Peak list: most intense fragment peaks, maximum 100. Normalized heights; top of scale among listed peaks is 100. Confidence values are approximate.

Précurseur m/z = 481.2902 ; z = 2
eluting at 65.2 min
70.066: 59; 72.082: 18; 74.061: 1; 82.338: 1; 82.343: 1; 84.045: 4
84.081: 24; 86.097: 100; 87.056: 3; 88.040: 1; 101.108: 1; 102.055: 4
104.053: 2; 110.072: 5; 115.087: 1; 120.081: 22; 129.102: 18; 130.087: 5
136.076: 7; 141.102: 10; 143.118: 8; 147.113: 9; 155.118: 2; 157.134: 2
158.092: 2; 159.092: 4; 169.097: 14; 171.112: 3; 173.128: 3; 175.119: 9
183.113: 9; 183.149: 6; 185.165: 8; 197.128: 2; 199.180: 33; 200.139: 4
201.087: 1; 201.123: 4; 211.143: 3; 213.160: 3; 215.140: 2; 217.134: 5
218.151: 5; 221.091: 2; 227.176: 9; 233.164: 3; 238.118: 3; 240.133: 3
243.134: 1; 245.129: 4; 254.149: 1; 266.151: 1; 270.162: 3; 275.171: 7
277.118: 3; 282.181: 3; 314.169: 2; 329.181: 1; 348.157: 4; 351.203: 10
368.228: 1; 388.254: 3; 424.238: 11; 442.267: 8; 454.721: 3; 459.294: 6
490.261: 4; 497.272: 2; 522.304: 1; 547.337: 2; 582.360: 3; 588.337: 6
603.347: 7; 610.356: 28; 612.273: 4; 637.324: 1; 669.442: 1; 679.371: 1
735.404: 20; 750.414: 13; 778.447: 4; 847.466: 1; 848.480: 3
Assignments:
147.113: y1
218.151: y2
275.171: y3
388.254: y4
459.294: y5
588.337: y6
735.404: y7
848.480: y8
227.176: b2
129.102: y1-18
130.087: y1-17
200.139: y2-18
201.123: y2-17
442.267: y5-17
199.180: a2
314.169: internal EAI
348.157: internal FEA
84.045: imm E-18
84.081: imm K-17
86.097: imm L/I
101.108: imm K
102.055: imm E
120.081: imm F
Interpretation: LLFEAIGAK, secure
Bond coverage: 8 of 8
Source protein: Neurochondrin-like protein (103316962, A0A7M7M241)
Location: 52-60
Measured neutral mass: 960.566 Da
Residues whose order the peaks leave open: none

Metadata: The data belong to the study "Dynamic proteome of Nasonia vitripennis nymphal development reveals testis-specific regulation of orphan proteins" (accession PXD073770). Sampled organism(s): Nasonia vitripennis. The peptides come from proteins digested with trypsin. What were the spectra measured on? Q Exactive HF.